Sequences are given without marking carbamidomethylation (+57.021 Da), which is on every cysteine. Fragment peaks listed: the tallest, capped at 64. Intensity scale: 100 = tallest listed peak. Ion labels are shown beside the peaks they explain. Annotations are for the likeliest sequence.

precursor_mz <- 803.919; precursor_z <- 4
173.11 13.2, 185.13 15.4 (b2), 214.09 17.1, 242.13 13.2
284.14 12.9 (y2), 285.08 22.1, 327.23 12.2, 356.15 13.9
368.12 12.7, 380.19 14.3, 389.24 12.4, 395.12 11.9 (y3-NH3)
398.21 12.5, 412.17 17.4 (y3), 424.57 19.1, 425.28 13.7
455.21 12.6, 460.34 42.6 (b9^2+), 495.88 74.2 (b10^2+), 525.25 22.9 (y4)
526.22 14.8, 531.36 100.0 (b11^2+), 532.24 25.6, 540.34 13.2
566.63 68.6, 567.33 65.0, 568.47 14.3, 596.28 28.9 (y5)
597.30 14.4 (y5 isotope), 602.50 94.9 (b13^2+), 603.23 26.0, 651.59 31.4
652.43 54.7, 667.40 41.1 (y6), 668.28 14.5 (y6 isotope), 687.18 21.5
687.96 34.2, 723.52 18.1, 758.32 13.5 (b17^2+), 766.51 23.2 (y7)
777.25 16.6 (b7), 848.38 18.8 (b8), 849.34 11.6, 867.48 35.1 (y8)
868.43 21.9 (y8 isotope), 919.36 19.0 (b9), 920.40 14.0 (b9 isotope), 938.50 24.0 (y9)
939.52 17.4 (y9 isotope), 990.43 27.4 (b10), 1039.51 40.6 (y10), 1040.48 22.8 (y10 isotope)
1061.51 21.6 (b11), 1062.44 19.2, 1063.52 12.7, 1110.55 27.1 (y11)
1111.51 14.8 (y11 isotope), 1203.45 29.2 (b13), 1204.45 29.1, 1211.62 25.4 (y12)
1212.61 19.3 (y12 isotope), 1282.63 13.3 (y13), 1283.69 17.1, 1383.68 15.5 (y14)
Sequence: PSTDFTQAAAAAAVAAAAATATATATATVAALQEK[+8.0142] 99%
Mods: a heavy SILAC label on K35 | Elemental formula: C131[13C]6H226N36[15N]2O50 | Calculated monoisotopic mass: 3211.6452 Da | Matched intensity: 59% | Bonds covered: 21 of 34 | Protein match: Zinc finger MIZ domain-containing protein 2 (ZMIZ2, Q8NF64) | Residues: 140-174 | Observed mass: 3211.647 Da | Residues the ladder does not order: P1-S2, T3-Q7, V14-A17, A18-A21, E34-K35

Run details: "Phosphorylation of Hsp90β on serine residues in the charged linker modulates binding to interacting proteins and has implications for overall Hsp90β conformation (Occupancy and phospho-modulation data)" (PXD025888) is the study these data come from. The sample derives from Homo sapiens. The measurements were made on Orbitrap Fusion. Low-resolution MS/MS; allow 0.5 m/z on fragment masses.